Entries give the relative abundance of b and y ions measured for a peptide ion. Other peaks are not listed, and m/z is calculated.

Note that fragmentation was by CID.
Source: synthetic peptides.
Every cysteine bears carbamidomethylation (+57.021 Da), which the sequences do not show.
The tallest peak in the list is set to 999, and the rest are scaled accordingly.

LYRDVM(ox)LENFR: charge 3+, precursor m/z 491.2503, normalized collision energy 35
175.12	70	y1
217.13	20	b3^2
274.64	20	b4^2
277.15	120	b2
283.14	10	y4^2
322.19	130	y2
324.18	50	b5^2
339.68	180	y5^2
397.70	639	b6^2
413.20	280	y6^2
433.26	150	b3
436.23	709	y3
454.24	280	b7^2
462.73	410	y7^2
518.76	220	b8^2
520.25	30	y8^2
548.28	240	b4
565.27	799	y4
575.78	90	b9^2
598.30	749	y9^2
647.35	290	b5
649.32	50	b10^2
678.36	999	y5
679.83	619	y10^2
794.39	310	b6
825.39	60	y6
907.47	50	b7
924.46	20	y7

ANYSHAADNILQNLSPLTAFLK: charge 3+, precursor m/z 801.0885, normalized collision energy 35
260.20	12	y2
322.64	25	b6^2
358.16	12	b7^2
395.25	49	y7^2
407.27	37	y3
472.70	12	b9^2
478.30	49	y4
495.31	25	y9^2
529.24	185	b10^2
552.33	12	y10^2
573.24	37	b5
579.35	37	y5
585.78	99	b11^2
616.36	86	y11^2
644.28	25	b6
649.81	185	b12^2
672.90	62	y12^2
692.43	37	y6
706.83	296	b13^2
715.32	37	b7
729.44	12	y13^2
763.37	999	b14^2
786.46	49	y14^2
789.49	567	y7
830.34	37	b8
843.97	25	y15^2
876.52	801	y8
911.96	25	b17^2
944.39	49	b9
962.48	49	b18^2
989.60	148	y9
998.00	25	b19^2
1057.47	148	b10
1071.53	74	b20^2
1103.65	173	y10
1108.59	12	y20^2
1128.08	99	b21^2
1170.55	111	b11
1231.70	86	y11
1298.61	25	b12

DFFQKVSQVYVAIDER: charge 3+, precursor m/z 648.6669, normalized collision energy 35
263.10	80	b2
304.16	140	y2
333.67	10	b5^2
351.69	60	y6^2
410.17	30	b3
419.19	330	y3
433.22	150	y7^2
482.76	50	y8^2
490.75	100	b8^2
532.27	779	y4
538.23	50	b4
540.28	470	b9^2
546.79	20	y9^2
590.30	70	y10^2
603.31	929	y5
621.81	460	b10^2
639.84	80	y11^2
666.32	100	b5
671.35	809	b11^2
702.38	619	y6
703.89	260	y12^2
706.86	999	b12^2
763.41	490	b13^2
765.39	70	b6
767.91	90	y13^2
820.92	110	b14^2
841.45	410	y14^2
852.43	50	b7
865.44	390	y7
885.44	50	b15^2
964.51	70	y8
980.48	70	b8
1079.55	170	b9
1242.62	60	b10

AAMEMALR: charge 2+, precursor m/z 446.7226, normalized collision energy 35
143.08	40	b2
175.12	50	y1
274.12	50	b3
288.20	100	y2
359.24	150	y3
375.69	999	y6^2
403.16	140	b4
411.20	40	y7^2
490.28	250	y4
534.21	80	b5
605.24	60	b6
619.32	290	y5
718.33	80	b7
750.36	320	y6
821.40	10	y7

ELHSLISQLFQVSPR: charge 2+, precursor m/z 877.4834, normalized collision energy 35
272.17	239	y2
359.20	969	y3
380.19	149	b3
390.72	15	b7^2
423.75	15	y7^2
454.75	30	b8^2
458.27	388	y4
467.22	134	b4
487.77	15	y8^2
511.29	15	b9^2
531.29	45	y9^2
580.31	373	b5
584.82	60	b10^2
586.33	611	y5
587.83	358	y10^2
648.85	60	b11^2
687.89	30	y12^2
693.39	760	b6
698.39	60	b12^2
733.40	686	y6
741.90	149	b13^2
756.42	462	y13^2
780.43	253	b7
790.43	75	b14^2
812.96	731	y14^2
846.48	552	y7
908.48	253	b8
974.54	388	y8
1021.57	567	b9
1061.57	999	y9
1168.64	581	b10
1174.66	939	y10
1287.74	209	y11
1296.69	313	b11
1374.77	239	y12
1395.76	999	b12
1482.80	328	b13
1511.83	75	y13
1579.85	45	b14

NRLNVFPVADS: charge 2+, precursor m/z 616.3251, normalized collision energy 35
221.08	30	y2
271.15	20	b2
292.11	40	y3
384.24	40	b3
391.18	30	y4
421.24	40	b7^2
470.77	110	b8^2
488.24	679	y5
498.28	50	b4
506.29	220	b9^2
563.80	539	b10^2
597.35	400	b5
635.30	440	y6
734.37	30	y7
744.42	999	b6
841.47	40	b7
848.41	10	y8
940.54	250	b8
961.50	30	y9
1011.57	170	b9